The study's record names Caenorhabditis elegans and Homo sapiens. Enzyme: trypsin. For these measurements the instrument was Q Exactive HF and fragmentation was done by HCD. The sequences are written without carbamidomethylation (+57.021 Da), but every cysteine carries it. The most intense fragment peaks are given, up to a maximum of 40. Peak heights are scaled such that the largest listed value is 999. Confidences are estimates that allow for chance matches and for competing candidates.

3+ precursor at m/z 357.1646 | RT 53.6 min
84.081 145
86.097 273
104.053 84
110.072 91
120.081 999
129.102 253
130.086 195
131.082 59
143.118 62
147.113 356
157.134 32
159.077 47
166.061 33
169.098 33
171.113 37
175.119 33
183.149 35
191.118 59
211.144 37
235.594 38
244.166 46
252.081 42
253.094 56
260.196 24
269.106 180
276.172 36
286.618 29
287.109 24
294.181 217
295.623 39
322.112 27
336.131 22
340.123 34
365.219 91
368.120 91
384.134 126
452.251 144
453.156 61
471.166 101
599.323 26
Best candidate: MHDSFSAFK 0.99
PTMs: none
Chemical formula: C48H68N12O14S
Theoretical neutral mass: 1068.4699 Da
Mass error: +2.0 ppm
Intensity explained: 77%
Bond coverage: 7 of 8
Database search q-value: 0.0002
Stretches of unproven order: M1-H2
Matched peaks: 84.08: immonium K-NH3; 104.05: immonium M; 110.07: immonium H; 120.08: immonium F; 129.10: y_1-H2O; 130.09: y_1-NH3; 131.08: internal SA-CO; 147.11: y_1; 159.08: internal SA; 253.09: internal HD; 269.11: b_2; 276.17: y_2-H2O; 294.18: y_2; 322.11: internal HDS-H2O; 340.12: internal HDS; 365.22: y_3; 384.13: b_3; 452.25: y_4; 453.16: b_4-H2O; 471.17: b_4; 599.32: y_5